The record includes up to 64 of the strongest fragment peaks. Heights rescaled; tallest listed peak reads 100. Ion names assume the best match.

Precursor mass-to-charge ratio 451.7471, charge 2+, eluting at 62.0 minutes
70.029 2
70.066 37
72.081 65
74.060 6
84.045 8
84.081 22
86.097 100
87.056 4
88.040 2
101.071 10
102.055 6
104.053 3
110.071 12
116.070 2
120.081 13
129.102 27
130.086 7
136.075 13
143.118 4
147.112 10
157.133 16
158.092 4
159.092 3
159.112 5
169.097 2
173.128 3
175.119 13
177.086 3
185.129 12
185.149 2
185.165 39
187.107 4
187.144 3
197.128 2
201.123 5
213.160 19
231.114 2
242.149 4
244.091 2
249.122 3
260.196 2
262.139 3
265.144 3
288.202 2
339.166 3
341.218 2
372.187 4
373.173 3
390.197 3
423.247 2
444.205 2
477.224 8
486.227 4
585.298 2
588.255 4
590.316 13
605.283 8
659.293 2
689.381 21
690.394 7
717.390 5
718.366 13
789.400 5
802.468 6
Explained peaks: 175.119 -> y_1, 477.224 -> y_4, 605.283 -> y_5, 718.366 -> y_6, 789.400 -> y_7, 185.129 -> b_2, 158.092 -> y_1-NH3, 588.255 -> y_5-NH3, 157.133 -> a_2, 84.045 -> Q-NH3 immonium, 86.097 -> L/I immonium, 87.056 -> N immonium, 101.071 -> Q immonium, 104.053 -> M immonium
Candidates, best first: {"LALQNMGR": "fairly confident"}
Modified residues: none
Elemental formula: C37H67N13O11S
Calculated monoisotopic mass: 901.4804 Da
Mass error: -0.8 ppm
Share of listed intensity explained: 33%
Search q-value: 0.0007
Observed mass: 901.480 Da
Residues whose order the peaks leave open: N5-G7

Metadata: Origin (species): Arabidopsis thaliana. The study asks which proteins are near the Arabidopsis FRIENDLY (FMT) protein during translation, using TurboID proximity labelling. Seedlings expressing Turbo-FMT or the Turbo-YFP control were labelled with biotin, with or without prior cycloheximide to block translation. Biotinylated proteins were purified and identified by LC-MS/MS. Digested with trypsin. Mass spectrometer used: Q Exactive Plus.